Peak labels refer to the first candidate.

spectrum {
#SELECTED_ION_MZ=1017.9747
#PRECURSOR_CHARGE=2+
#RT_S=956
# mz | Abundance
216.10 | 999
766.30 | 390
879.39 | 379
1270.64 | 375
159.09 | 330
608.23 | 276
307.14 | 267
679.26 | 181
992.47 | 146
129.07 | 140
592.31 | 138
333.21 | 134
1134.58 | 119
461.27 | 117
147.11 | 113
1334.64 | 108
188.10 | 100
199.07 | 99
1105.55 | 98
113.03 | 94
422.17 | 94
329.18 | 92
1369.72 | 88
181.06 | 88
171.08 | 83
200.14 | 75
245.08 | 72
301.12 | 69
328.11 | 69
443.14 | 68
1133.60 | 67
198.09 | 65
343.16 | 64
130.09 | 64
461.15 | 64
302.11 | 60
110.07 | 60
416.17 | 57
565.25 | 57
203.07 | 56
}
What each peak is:
mz,ion
129.07,int(AG)
130.09,y1-NH3
147.11,y1
159.09,immonium W
198.09,int(SAG-H2O)
216.10,int(SAG)
245.08,int(ED)
302.11,int(DW)
307.14,y2
329.18,int(LSAG)
343.16,int(NDL)
422.17,y3
608.23,y5
766.30,y7
879.39,y8
992.47,y9
1105.55,y10
First choice: VDWNSVNDLILSAGEDC(cam)K 0.99
Mods: carbamidomethylation on C17
Calculated monoisotopic mass: 2033.9364 Da
Intensity explained: 61%
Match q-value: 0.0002
Measured neutral mass: 2033.935 Da
Order not fixed by the main ion series: V1-D8, S12-A13, G14-E15

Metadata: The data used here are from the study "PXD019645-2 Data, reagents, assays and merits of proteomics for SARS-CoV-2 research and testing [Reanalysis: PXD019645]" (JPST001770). Proteolysis was carried out with trypsin. The instrument was Orbitrap Fusion Lumos.